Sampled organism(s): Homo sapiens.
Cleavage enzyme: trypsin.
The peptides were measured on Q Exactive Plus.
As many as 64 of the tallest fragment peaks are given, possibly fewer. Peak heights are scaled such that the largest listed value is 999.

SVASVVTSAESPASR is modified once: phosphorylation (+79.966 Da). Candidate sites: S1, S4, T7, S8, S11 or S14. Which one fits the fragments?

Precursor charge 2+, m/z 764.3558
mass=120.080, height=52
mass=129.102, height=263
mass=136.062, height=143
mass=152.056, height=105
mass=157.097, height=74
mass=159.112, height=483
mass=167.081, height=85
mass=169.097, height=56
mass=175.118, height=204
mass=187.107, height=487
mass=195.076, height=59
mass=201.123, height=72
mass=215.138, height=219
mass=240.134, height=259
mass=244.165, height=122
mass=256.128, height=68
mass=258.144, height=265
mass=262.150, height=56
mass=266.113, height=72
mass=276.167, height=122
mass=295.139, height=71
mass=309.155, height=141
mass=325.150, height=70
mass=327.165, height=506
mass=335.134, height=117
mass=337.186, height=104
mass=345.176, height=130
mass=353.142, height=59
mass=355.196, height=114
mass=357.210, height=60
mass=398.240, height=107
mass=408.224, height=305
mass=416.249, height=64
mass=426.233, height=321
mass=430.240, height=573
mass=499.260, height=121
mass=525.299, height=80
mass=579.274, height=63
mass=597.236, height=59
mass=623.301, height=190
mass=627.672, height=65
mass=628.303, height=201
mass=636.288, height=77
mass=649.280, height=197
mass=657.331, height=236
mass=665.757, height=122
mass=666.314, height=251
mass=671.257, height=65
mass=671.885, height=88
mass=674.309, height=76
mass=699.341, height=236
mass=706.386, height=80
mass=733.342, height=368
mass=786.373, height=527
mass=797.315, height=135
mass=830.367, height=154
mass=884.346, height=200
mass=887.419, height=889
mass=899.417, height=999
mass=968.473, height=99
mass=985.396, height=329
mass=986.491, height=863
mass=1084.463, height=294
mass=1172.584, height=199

On the basis of y5 at 597.236 and y7 at 797.315, the site that fits is S11, not S8. What is seen for y2 at 262.150 and y4 at 430.240 fits S11 and does not fit S14. What is seen for y5 at 597.236, y7 at 797.315 and y8 at 884.346 fits S11 and does not fit T7. The peptide is SVASVVTSAES[Phospho]PASR, with the modification on S11.

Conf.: confident, 99%
Marked peaks:
a2	159.11
b2-H2O	169.10
y1	175.12
b2	187.11
internal VT	201.12
b3-H2O	240.13
internal PAS	256.13
b3	258.14
y2	262.15
b4-H2O	327.17
b4	345.18
internal VASV	357.21
b5-H2O	426.23
y4	430.24
y5-H3PO4	499.26
b6-H2O	525.30
y5	597.24
y6-H3PO4	628.30
y7-H3PO4	699.34
y8-H3PO4	786.37
y7	797.32
y8	884.35
y9-H3PO4	887.42
y9	985.40
y10-H3PO4	986.49
y10	1084.46
y12-H3PO4	1172.58